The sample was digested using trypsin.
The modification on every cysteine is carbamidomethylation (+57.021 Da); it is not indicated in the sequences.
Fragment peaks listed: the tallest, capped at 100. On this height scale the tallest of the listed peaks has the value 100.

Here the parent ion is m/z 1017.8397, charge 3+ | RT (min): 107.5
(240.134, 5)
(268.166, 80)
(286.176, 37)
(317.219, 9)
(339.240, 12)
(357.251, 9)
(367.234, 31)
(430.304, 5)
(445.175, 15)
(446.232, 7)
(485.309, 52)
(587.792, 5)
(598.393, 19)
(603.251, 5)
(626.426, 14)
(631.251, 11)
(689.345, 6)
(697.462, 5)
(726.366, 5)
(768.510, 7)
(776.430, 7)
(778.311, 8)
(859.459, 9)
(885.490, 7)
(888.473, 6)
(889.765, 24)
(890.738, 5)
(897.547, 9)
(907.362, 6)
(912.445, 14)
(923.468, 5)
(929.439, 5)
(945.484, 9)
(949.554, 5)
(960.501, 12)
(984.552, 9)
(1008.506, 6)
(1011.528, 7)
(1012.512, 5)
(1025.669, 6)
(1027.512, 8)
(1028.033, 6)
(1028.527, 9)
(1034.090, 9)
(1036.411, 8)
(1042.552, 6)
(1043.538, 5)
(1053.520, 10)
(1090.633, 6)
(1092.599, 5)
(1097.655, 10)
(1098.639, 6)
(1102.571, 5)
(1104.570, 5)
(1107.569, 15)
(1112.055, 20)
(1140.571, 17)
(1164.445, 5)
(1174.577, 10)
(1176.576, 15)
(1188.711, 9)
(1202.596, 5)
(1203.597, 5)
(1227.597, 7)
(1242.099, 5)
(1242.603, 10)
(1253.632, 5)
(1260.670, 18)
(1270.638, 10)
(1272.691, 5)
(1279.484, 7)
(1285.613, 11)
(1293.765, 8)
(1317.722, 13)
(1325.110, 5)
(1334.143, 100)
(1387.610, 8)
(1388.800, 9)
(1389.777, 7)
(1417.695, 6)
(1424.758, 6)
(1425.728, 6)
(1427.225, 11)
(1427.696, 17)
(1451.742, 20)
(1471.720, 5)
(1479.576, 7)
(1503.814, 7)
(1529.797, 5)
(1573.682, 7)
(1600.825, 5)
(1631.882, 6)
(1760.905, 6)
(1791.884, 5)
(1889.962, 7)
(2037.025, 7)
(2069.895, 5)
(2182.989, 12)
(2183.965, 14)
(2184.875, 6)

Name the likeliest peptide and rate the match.
VVSVPSMEWFEEQDAEYKEAVLPAAVK, 99%

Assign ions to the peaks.
317.219 = y3 | 485.309 = y5 | 598.393 = y6 | 697.462 = y7 | 768.510 = y8 | 897.547 = y9 | 1188.711 = y11 | 1388.800 = y13 | 1503.814 = y14 | 1631.882 = y15 | 1760.905 = y16 | 1889.962 = y17 | 945.484 = y17++ | 2037.025 = y18 | 1112.055 = y19++ | 1176.576 = y20++ | 1242.099 = y21++ | 1285.613 = y22++ | 1334.143 = y23++ | 286.176 = b3 | 268.166 = b3-H2O | 367.234 = b4-H2O | 240.134 = int PAA | 445.175 = int PSME | 1242.603 = y21++ iso1

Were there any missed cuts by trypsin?
1, namely after K18.